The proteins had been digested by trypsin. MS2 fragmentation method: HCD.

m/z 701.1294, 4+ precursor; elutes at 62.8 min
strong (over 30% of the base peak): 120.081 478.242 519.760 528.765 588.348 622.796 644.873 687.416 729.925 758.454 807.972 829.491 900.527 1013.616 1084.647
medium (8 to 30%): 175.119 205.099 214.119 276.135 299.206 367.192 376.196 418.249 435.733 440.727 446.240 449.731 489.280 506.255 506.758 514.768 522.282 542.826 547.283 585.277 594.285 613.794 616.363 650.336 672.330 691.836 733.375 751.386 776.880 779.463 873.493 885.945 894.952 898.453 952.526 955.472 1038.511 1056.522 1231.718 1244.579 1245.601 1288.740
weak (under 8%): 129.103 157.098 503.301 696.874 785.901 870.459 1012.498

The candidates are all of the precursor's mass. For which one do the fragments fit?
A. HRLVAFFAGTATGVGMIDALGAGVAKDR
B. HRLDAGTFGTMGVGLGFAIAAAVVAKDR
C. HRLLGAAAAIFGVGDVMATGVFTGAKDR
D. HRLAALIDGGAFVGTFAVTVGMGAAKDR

Answer B: HRLDAGTFGTMGVGLGFAIAAAVVAKDR. Matched fragment ions of the b and y series: 4 for A, 35 for B, 3 for C and 3 for D.

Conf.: firm
Peak labels:
* 175.119 = y1
* 489.280 = y4
* 588.348 = y5
* 687.416 = y6
* 758.454 = y7
* 829.491 = y8
* 900.527 = y9
* 1013.616 = y10
* 1084.647 = y11
* 542.826 = y11^2+
* 1231.718 = y12
* 616.363 = y12^2+
* 1288.740 = y13
* 644.873 = y13^2+
* 729.925 = y15^2+
* 779.463 = y16^2+
* 807.972 = y17^2+
* 873.493 = y18^2+
* 952.526 = y20^2+
* 522.282 = b4
* 650.336 = b6
* 751.386 = b7
* 376.196 = b7^2+
* 898.453 = b8
* 449.731 = b8^2+
* 955.472 = b9
* 478.242 = b9^2+
* 1056.522 = b10
* 528.765 = b10^2+
* 594.285 = b11^2+
* 1244.579 = b12
* 622.796 = b12^2+
* 672.330 = b13^2+
* 785.901 = b16^2+
* 894.952 = b18^2+
* 733.375 = b7-H2O
* 367.192 = b7-H2O^2+
* 440.727 = b8-H2O^2+
* 1038.511 = b10-H2O
* 519.760 = b10-H2O^2+
* 585.277 = b11-H2O^2+
* 613.794 = b12-H2O^2+
* 691.836 = b14-H2O^2+
* 885.945 = b18-H2O^2+
* 870.459 = a8
* 696.874 = precursor-NH3^4+
* 129.103 = internal GV-CO
* 157.098 = internal GV
* 205.099 = internal FG
* 214.119 = internal GVG
* 276.135 = internal GFA
* 299.206 = internal VAK
* 120.081 = imm(F)